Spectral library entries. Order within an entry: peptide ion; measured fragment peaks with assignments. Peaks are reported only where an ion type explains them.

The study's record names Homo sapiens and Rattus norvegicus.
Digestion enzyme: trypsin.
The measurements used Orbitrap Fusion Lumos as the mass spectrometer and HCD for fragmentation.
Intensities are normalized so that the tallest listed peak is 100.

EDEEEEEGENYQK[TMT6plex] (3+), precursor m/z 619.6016
102.056 -> I=28.6 <a1>
136.077 -> I=75.2 <immonium Y>
217.083 -> I=6.0 <a2>
227.068 -> I=17.7 <b2-18>
230.172 -> I=60.9 <whole tag>
245.079 -> I=12.8 <b2>
301.116 -> I=4.1 <GEN internal>
356.111 -> I=15.6 <b3-18>
370.127 -> I=12.7 <EEE-18 internal>
374.122 -> I=9.7 <b3>
376.278 -> I=100.0 <y1>
388.137 -> I=7.6 <EEE internal>
485.155 -> I=8.4 <b4-18>
486.328 -> I=7.6 <y2-18>
487.311 -> I=33.9 <y2-17>
503.166 -> I=5.1 <b4>
504.338 -> I=58.1 <y2>
632.208 -> I=4.1 <b5>
667.403 -> I=18.4 <y3>
764.421 -> I=4.1 <y4-17>
781.446 -> I=7.2 <y4>
P(correct): 99%

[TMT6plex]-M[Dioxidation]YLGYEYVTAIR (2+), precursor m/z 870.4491
112.088 -> I=3.7 <immonium R-17>
136.076 -> I=65.3 <immonium Y>
158.093 -> I=11.0 <y1-17>
175.120 -> I=47.3 <y1>
230.172 -> I=100.0 <whole tag>
271.178 -> I=9.2 <y2-17>
288.205 -> I=6.7 <y2>
365.208 -> I=18.2 <a1>
393.202 -> I=32.8 <b1>
460.289 -> I=5.7 <y4>
528.274 -> I=20.8 <a2>
556.268 -> I=15.7 <b2>
669.352 -> I=20.6 <b3>
722.424 -> I=17.8 <y6>
726.374 -> I=45.1 <b4>
861.450 -> I=5.8 <precursor-18^2+>
889.437 -> I=18.3 <b5>
990.488 -> I=6.4 <a6>
1018.482 -> I=59.2 <b6>
1071.553 -> I=10.6 <y9>
1181.546 -> I=17.8 <b7>
1347.703 -> I=8.9 <y11>
P(correct): 90%

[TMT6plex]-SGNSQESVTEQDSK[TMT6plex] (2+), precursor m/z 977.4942
230.171 -> I=100.0 <whole tag>
289.209 -> I=10.3 <a1>
317.204 -> I=13.3 <b1>
374.226 -> I=10.1 <b2>
376.278 -> I=13.8 <y1>
463.311 -> I=59.8 <y2>
488.271 -> I=20.6 <b3>
547.306 -> I=16.0 <a4>
575.302 -> I=18.0 <b4>
578.339 -> I=9.1 <y3>
703.362 -> I=20.6 <b5>
832.406 -> I=20.6 <b6>
835.438 -> I=9.0 <y5>
901.424 -> I=9.6 <b7-18>
919.439 -> I=26.4 <b7>
936.487 -> I=8.6 <y6>
1122.594 -> I=8.1 <y8>
P(correct): 99%

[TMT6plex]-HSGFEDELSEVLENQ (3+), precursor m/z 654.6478
101.072 -> I=4.6 <immonium Q>
102.056 -> I=23.2 <immonium E>
110.072 -> I=6.2 <immonium H>
120.082 -> I=14.5 <immonium F>
147.077 -> I=25.9 <y1>
183.114 -> I=7.3 <LS-18 internal>
185.166 -> I=5.6 <VL-28 internal>
189.088 -> I=3.2 <SE-28 internal>
199.073 -> I=13.0 <SE-18 internal>
201.125 -> I=6.9 <LS internal>
213.161 -> I=4.6 <VL internal>
215.141 -> I=10.1 <EL-28 internal>
217.084 -> I=19.3 <SE internal>
225.125 -> I=3.7 <EL-18 internal>
227.068 -> I=20.5 <ED-18 internal>
229.120 -> I=3.2 <EV internal>
230.172 -> I=37.4 <whole tag>
243.136 -> I=12.8 <EL internal>
244.095 -> I=25.1 <y2-17>
245.079 -> I=14.7 <ED internal>
247.142 -> I=3.8 <b3-18^2+>
256.146 -> I=6.6 <b3^2+>
261.121 -> I=15.4 <y2>
298.142 -> I=3.9 <SEV-18 internal>
316.153 -> I=7.5 <SEV internal>
329.682 -> I=8.6 <b4^2+>
339.236 -> I=4.0 <a1>
358.164 -> I=4.5 <DEL internal>
367.231 -> I=19.8 <b1>
394.203 -> I=20.9 <b5^2+>
442.712 -> I=10.8 <b6-18^2+>
451.717 -> I=100.0 <b6^2+>
454.264 -> I=10.0 <b2>
507.233 -> I=11.5 <b7-18^2+>
511.286 -> I=20.0 <b3>
516.239 -> I=89.2 <b7^2+>
563.776 -> I=3.6 <b8-18^2+>
572.781 -> I=11.8 <b8^2+>
607.293 -> I=29.2 <b9-18^2+>
616.297 -> I=5.3 <b9^2+>
630.361 -> I=8.2 <a4>
658.356 -> I=20.5 <b4>
671.813 -> I=5.6 <b10-18^2+>
759.403 -> I=3.3 <a5>
787.399 -> I=25.0 <b5>
902.427 -> I=42.9 <b6>
1003.476 -> I=8.1 <a7>
1013.459 -> I=3.5 <b7-18>
1031.470 -> I=45.4 <b7>
1116.559 -> I=4.4 <a8>
1144.556 -> I=8.2 <b8>
1213.578 -> I=8.1 <b9-18>
1360.629 -> I=6.7 <b10>
P(correct): 99%